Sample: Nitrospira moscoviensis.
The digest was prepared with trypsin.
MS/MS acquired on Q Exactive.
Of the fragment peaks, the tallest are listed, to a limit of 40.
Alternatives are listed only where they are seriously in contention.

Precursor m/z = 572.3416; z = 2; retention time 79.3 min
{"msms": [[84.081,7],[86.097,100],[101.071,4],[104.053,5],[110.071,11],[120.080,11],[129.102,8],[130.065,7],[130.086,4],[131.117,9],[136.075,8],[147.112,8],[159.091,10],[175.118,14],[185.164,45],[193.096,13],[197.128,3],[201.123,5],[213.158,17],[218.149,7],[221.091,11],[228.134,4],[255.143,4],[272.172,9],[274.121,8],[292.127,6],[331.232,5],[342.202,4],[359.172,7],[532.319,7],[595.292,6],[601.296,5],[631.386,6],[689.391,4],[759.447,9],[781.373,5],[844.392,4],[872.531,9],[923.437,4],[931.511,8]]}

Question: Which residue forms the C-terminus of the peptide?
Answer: Lysine, symbol K.

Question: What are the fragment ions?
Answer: 147.112 is y1, 218.149 is y2, 331.232 is y3, 689.391 is y6, 931.511 is y8, 213.158 is b2, 342.202 is b3, 129.102 is y1-H2O, 130.086 is y1-NH3, 201.123 is y2-NH3, 185.164 is a2, 228.134 is int. NL, 359.172 is int. LMN, 84.081 is Imm-K-NH3, 86.097 is Imm-L/I, 104.053 is Imm-M

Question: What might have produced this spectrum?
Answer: LVELMNLIAK, secure

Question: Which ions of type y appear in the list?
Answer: y1, y2, y3, y6 and y8.

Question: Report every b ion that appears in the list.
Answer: b2 and b3.

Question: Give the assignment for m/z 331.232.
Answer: m/z 331.232 represents y3, namely the last 3 residues (IAK), charge 1+.